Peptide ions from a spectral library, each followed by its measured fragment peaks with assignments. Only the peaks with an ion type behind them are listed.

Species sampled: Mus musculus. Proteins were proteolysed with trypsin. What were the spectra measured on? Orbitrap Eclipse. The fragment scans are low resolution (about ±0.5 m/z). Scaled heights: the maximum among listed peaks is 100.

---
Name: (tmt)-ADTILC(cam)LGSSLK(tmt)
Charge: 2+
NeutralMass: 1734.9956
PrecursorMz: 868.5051
ms2:
  273.2: 25  # a1
  301.3: 30  # b1
  376.3: 100  # y1
  416.3: 98  # b2
  489.3: 38  # y2
  517.2: 62  # b3
  576.3: 23  # y3
  602.3: 53  # a4
  630.4: 80  # b4
  663.4: 23  # y4
  718.4: 55  # y11^2
  720.4: 66  # y5
  743.4: 53  # b5
  833.5: 36  # y6
  859.5: 19  # parent-H2O^2
  875.5: 18  # a6
  903.5: 36  # b6
  993.6: 52  # y7
  1106.7: 53  # y8
  1160.6: 16  # b9
  1219.8: 16  # y9
  1320.7: 22  # y10
Confidence: 99%

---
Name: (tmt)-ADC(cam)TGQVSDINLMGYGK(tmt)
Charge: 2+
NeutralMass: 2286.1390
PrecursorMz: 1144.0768
ms2:
  273.1: 22  # a1
  301.3: 31  # b1
  376.3: 25  # y1
  416.2: 100  # b2
  417.3: 17  # b2 M+1
  433.3: 50  # y2
  434.4: 10  # y2 M+1
  548.2: 25  # a3
  576.2: 29  # b3
  577.2: 10  # b3 M+1
  596.3: 19  # y3
  649.2: 15  # a4
  653.3: 39  # y4
  654.3: 15  # y4 M+1
  677.3: 21  # b4
  734.3: 22  # b5
  735.3: 12  # b5 M+1
  784.5: 29  # y5
  785.4: 13  # y5 M+1
  834.4: 36  # a6
  862.4: 64  # b6
  863.3: 40  # b6 M+1
  961.4: 17  # b7
  1011.5: 12  # y7
  1146.5: 11  # b9-NH3
  1163.5: 41  # b9
Confidence: 99%

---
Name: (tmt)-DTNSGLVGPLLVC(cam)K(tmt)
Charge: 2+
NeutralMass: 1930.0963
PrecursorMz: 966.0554
ms2:
  345.2: 51  # b1
  376.3: 30  # y1
  418.3: 14  # a2
  446.3: 14  # b2
  532.4: 15  # a3
  536.4: 61  # y2
  542.3: 44  # b3-H2O
  560.3: 25  # b3
  635.4: 29  # y3
  647.3: 24  # b4
  686.3: 15  # b5-H2O
  704.3: 80  # b5
  705.2: 20  # b5 M+1
  748.4: 20  # y4
  789.4: 64  # a6
  800.4: 13  # b6-NH3
  817.5: 100  # b6
  916.4: 48  # b7
  957.3: 12  # parent-H2O^2
  958.6: 21  # y6
  973.5: 37  # b8
  1015.6: 38  # y7
  1114.7: 17  # y8
  1183.6: 17  # b10
Confidence: 99%